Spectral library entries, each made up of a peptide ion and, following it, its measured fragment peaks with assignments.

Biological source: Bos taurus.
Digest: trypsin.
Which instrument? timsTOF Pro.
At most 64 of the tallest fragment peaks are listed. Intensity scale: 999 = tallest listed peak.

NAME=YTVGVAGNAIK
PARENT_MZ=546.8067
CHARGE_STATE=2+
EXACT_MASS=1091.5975
# mass, abundance, Annotation
202.092, 35, 
237.126, 107, a2
247.116, 26, 
248.115, 63, 
260.201, 37, y2
262.154, 52, 
265.119, 61, b2
299.213, 26, 
346.175, 68, b3-18
357.213, 71, TVGV internal
368.194, 27, 
403.201, 72, b4-18
414.240, 76, 
415.252, 25, 
417.231, 29, 
424.235, 28, 
427.311, 26, 
428.251, 26, y4-17
434.262, 33, 
442.232, 54, 
453.210, 43, 
456.280, 24, 
462.284, 68, 
465.279, 27, y10^2+
470.236, 55, 
488.258, 26, 
492.283, 57, 
498.267, 68, 
502.270, 44, b5-18
502.295, 190, y5
516.274, 37, 
516.768, 26, 
521.303, 27, 
537.805, 125, prec-18^2+
540.244, 110, 
552.276, 30, 
553.279, 36, 
553.296, 27, 
555.312, 29, 
569.307, 29, 
573.335, 491, y6
575.332, 24, 
653.325, 286, 
672.401, 162, y7
672.429, 26, 
682.391, 133, 
719.405, 32, 
729.424, 999, y8
729.448, 38, 
744.396, 34, 
795.470, 76, 
809.414, 37, 
810.427, 27, 
828.492, 849, y9
831.458, 31, 
831.506, 26, 
833.406, 33, b9
846.495, 33, 
851.407, 27, 
924.445, 26, 
929.545, 75, y10
933.549, 25, 
939.530, 45, 
981.456, 25, 
END
Conf.: near certain, 99%